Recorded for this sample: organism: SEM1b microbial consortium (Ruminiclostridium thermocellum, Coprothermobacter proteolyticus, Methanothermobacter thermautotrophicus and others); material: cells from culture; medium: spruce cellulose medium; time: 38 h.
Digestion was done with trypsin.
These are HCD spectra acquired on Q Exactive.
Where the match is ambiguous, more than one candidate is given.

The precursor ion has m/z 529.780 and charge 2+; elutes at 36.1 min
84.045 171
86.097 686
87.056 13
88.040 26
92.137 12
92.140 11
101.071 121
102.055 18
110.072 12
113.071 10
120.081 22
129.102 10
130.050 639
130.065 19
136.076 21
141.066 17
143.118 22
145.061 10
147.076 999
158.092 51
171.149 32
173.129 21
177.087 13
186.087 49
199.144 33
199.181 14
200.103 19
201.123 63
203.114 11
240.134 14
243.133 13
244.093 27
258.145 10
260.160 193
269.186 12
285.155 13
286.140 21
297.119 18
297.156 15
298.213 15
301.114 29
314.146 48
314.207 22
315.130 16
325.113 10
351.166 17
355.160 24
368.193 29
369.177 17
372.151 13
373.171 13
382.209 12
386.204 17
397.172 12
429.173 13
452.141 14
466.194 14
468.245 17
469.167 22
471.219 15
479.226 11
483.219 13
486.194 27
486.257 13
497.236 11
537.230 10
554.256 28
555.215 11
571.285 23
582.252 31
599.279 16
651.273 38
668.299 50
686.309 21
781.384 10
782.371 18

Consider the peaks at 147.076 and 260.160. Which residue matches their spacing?
The gap is 113.084, which matches leucine or isoleucine (L/I), residue mass 113.084.

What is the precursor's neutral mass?
1057.545 Da, from (m/z − 1.00728) × 2.

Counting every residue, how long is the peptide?
Peptide length = 10 residues.

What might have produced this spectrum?
1. NAQDGISLIQ, probability 99%

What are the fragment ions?
84.045 -> Imm-Q-NH3, 86.097 -> Imm-L/I, 87.056 -> a1, 88.040 -> Imm-D, 101.071 -> Imm-Q, 130.050 -> y1-NH3, 147.076 -> y1, 158.092 -> a2, 173.129 -> internal IS-CO, 186.087 -> b2, 200.103 -> internal AQ, 201.123 -> internal IS, 240.134 -> internal GIS-H2O, 243.133 -> y2-NH3, 244.093 -> internal QD, 258.145 -> internal GIS, 260.160 -> y2, 286.140 -> internal DGI, 297.119 -> b3-NH3, 301.114 -> internal QDG, 314.146 -> b3, 314.207 -> internal ISL, 315.130 -> internal AQD, 372.151 -> internal AQDG, 373.171 -> internal DGIS, 429.173 -> b4, 469.167 -> b5-NH3, 486.194 -> b5, 571.285 -> a6, 582.252 -> b6-NH3, 599.279 -> b6, 668.299 -> b7-H2O, 686.309 -> b7, 781.384 -> b8-H2O, 782.371 -> b8-NH3